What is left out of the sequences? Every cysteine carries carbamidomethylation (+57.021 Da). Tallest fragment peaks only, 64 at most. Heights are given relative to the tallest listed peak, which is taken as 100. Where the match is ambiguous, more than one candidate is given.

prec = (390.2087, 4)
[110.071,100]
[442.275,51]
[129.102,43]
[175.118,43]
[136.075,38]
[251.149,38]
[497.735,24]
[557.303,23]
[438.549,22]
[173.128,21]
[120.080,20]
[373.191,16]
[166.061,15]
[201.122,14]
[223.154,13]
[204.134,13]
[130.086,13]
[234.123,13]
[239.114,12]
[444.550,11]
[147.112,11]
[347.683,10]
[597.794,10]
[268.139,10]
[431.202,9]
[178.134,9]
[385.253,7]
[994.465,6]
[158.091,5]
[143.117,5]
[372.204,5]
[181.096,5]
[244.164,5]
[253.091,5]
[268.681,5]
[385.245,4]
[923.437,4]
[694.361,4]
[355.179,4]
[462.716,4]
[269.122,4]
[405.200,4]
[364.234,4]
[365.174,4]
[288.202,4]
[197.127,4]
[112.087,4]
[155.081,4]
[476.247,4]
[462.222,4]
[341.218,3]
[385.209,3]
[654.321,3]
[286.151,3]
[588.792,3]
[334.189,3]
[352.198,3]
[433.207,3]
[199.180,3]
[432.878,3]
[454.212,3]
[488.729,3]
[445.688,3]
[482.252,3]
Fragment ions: 110.071 (Imm-H); 112.087 (Imm-R-NH3); 155.081 (int(GP)); 158.091 (y1-NH3); 173.128 (int(TV-CO)); 175.118 (y1); 199.180 (a2); 201.122 (int(TV)); 223.154 (int(LH-CO)); 239.114 (int(HT)); 251.149 (int(LH)); 253.091 (int(DH)); 288.202 (y2); 347.683 (y6²⁺); 352.198 (int(LHT)); 364.234 (b3); 385.253 (y3); 405.200 (y7²⁺); 442.275 (y4); 444.550 (y12³⁺); 462.222 (y8²⁺); 482.252 (y13³⁺); 488.729 (y9-H2O²⁺); 497.735 (y9²⁺); 557.303 (y5); 588.792 (y11-H2O²⁺); 597.794 (y11²⁺); 694.361 (y6); 923.437 (y8); 994.465 (y9)
Top hit: LLHTVANDHDGPIR (near certain, 99%)
Chemical formula: C67H108N22O21 | Calculated monoisotopic mass: 1556.8059 Da | Share of listed intensity explained: 58% | Bonds covered: 12 of 13 | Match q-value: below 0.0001 | Protein match: Phospholipase A-2-activating protein (PHATRDRAFT_42625, B7FNZ4) | Residues: 200-213 | Measured neutral mass: 1556.806 Da

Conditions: The sample comes from Phaeodactylum tricornutum. Experimental condition: material: cells. Enzyme: trypsin. Acquired on Q Exactive Plus.